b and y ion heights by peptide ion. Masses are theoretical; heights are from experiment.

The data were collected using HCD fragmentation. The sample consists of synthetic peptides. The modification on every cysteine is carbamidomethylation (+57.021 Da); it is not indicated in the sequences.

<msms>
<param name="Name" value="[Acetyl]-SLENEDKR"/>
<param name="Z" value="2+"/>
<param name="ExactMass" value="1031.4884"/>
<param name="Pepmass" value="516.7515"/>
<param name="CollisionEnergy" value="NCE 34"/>
<mz>175.119 243.134 303.214 331.167 372.177 395.688 418.241 452.230 486.219 547.283 615.262 661.326 790.369 903.453</mz>
<intensity>28 35 100 13 8 17 15 36 1 19 1 84 77 11</intensity>
<label>"y1" "b2" "y2" "y5 2+" "b3" "y6 2+" "y3" "y7 2+" "b4" "y4" "b5" "y5" "y6" "y7"</label>
</msms>

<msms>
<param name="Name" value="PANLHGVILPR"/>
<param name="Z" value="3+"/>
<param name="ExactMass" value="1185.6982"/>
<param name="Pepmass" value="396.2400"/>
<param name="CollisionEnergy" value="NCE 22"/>
<mz>169.097 175.119 249.674 267.145 272.172 283.140 295.656 345.190 385.256 396.248 401.732 452.790 458.274 498.340 509.811 533.283 545.330 590.305 597.408 654.430 689.373 791.489 802.457</mz>
<intensity>11 3 2 40 15 5 41 29 24 5 9 100 1 65 44 5 100 6 12 52 7 4 4</intensity>
<label>"b2" "y1" "y4 2+" "b5 2+" "y2" "b3" "b6 2+" "b7 2+" "y3" "y7 2+" "b8 2+" "y8 2+" "b9 2+" "y4" "y9 2+" "b5" "y10 2+" "b6" "y5" "y6" "b7" "y7" "b8"</label>
</msms>

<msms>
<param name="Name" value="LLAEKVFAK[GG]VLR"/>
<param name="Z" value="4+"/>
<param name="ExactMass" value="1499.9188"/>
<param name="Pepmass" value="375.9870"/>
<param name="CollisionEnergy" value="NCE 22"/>
<mz>175.119 227.175 288.203 315.208 350.727 387.271 424.261 425.591 463.286 537.843 602.364 629.409 637.883 700.446 847.515</mz>
<intensity>16 37 32 9 15 41 14 100 61 39 41 14 48 8 7</intensity>
<label>"y1" "b2" "y2" "y4 2+" "y5 2+" "y3" "y6 2+" "y10 3+" "y11 3+" "y8 2+" "y9 2+" "y4" "y10 2+" "y5" "y6"</label>
</msms>

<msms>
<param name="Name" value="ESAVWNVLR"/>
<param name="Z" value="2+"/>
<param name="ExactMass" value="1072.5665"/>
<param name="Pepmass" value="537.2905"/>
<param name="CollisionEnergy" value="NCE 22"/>
<mz>175.119 217.082 288.119 288.203 344.200 387.187 387.271 393.735 429.253 472.769 501.314 573.267 687.394 786.462 857.499</mz>
<intensity>10 8 19 16 10 14 11 12 5 2 49 2 100 13 10</intensity>
<label>"y1" "b2" "b3" "y2" "y5 2+" "b4" "y3" "y6 2+" "y7 2+" "y8 2+" "y4" "b5" "y5" "y6" "y7"</label>
</msms>

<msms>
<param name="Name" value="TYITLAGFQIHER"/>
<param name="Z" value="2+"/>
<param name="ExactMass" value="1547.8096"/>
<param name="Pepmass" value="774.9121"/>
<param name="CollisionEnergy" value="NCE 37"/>
<mz>175.119 265.118 304.162 378.202 441.220 479.250 554.305 682.363 829.432 886.453 957.490 1070.574 1171.622 1284.706</mz>
<intensity>37 90 14 16 26 19 13 14 19 90 100 47 70 31</intensity>
<label>"y1" "b2" "y2" "b3" "y3" "b4" "y4" "y5" "y6" "y7" "y8" "y9" "y10" "y11"</label>
</msms>